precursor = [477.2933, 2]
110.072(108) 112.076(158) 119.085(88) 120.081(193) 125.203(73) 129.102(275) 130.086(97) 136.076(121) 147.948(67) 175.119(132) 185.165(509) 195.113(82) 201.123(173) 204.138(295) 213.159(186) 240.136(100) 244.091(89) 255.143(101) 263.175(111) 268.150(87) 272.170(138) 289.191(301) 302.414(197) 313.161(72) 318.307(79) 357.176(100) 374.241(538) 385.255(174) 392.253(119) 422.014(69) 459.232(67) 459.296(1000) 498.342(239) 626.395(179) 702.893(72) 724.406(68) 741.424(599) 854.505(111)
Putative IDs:
1. VLDQILPR - 99%
PTMs: none
Molecular formula: C43H76N12O12
Monoisotopic mass: 952.5706 Da
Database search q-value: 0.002
Neutral mass: 952.572 Da
Peptide ends: one end was not made by the enzyme
Assigned peaks:
175.119  y1
185.165  a2
213.159  b2
255.143  y2-NH3
272.170  y2
357.176  LDQ internal
385.255  y3
498.342  y4
626.395  y5
724.406  y6-NH3
741.424  y6
854.505  y7

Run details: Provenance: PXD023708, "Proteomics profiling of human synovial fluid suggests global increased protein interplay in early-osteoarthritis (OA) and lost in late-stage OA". Material from Homo sapiens was analysed. Conditions of this sample: material: synovial fluid; clinical group: knee osteoarthritis. Protease: trypsin. The instrument was Q Exactive HF-X, and the fragmentation method was HCD.